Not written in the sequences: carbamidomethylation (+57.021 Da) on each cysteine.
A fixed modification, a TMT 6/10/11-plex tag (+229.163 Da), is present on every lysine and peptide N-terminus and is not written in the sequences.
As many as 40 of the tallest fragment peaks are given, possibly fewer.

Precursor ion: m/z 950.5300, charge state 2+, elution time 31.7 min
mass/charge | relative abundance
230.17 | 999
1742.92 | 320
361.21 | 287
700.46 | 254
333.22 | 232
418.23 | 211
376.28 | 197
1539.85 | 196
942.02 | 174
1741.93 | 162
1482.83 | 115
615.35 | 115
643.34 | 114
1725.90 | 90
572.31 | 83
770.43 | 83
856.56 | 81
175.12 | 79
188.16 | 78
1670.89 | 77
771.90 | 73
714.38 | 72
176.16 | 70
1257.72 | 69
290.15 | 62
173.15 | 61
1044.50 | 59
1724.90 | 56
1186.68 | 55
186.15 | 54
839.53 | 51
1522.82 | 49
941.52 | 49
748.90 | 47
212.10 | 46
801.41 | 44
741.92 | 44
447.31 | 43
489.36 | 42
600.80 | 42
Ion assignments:
376.28  y1 +K
489.36  y2 +L
700.46  y4 +PN
856.56  y5 +R
1186.68  y9
1257.72  y10 +A
1482.83  y13 +PGA
741.92  y13++
1539.85  y14 +G
770.43  y14++
361.21  b1 +M
418.23  b2 +G
572.31  b4 +PG
643.34  b5 +A
714.38  b6 +A
801.41  b7 +S
1044.50  b10 +GGE
600.80  b11++ +R
839.53  y5-NH3
1522.82  y14-NH3
333.22  a1
615.35  a5
941.52  precursor-H2O++
942.02  precursor-NH3++
212.10  int PN
230.17  intact tag
Possible peptides:
#1 MGPGAASGGERPNLK (prob. 99%)
Mods: only the fixed ones
Monoisotopic mass: 1899.0402 Da
Error: +2.8 ppm
Matched intensity: 75%
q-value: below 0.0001
From protein: Ras-related protein Rab-1B (Rab1b, Q9D1G1)
Species: Mus musculus
Order taken from the database: P3-G4, G8-E10, P12-N13

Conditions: Organism of origin: Mus musculus. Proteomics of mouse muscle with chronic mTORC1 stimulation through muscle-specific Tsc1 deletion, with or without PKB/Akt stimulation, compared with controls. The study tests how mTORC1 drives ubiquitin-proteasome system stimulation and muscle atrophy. Recorded for this sample: material: skeletal muscle. Proteolysis: trypsin. Data were collected on Q Exactive HF.